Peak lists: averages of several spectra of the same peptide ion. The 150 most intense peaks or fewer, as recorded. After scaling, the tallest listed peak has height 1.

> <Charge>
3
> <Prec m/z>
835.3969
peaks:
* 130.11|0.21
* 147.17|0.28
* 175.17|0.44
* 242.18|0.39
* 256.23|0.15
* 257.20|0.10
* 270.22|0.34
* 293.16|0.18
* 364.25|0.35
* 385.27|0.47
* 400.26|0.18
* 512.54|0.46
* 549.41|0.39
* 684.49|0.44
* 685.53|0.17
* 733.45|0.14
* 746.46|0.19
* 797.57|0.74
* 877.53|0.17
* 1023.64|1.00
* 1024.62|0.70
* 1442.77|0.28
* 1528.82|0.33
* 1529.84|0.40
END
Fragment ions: 1023.64 = y8 | 797.57 = y6 | 1024.62 = y8 isotope | 385.27 = y3 | 512.54 = y8++ | 684.49 = y5 | 242.18 = b3 | 1528.82 = y13 | 147.17 = y1 | 130.11 = y1-NH3 | 746.46 = b9 | 400.26 = b5 | 877.53 = b10 | 685.53 = y5 isotope
Hits: {"SGPSAFAGAMVSDSDTPEIIWTHK": "90%"}
Modified residues: none
Molecular formula: C110H166N28O37S
Calculated mass: 2503.1689 Da
Explained intensity: 67%
Cleavages seen: 10 of 23

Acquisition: The specimen is from Zea mays. These are HCD spectra. The fragment scans are low resolution (about ±0.5 m/z).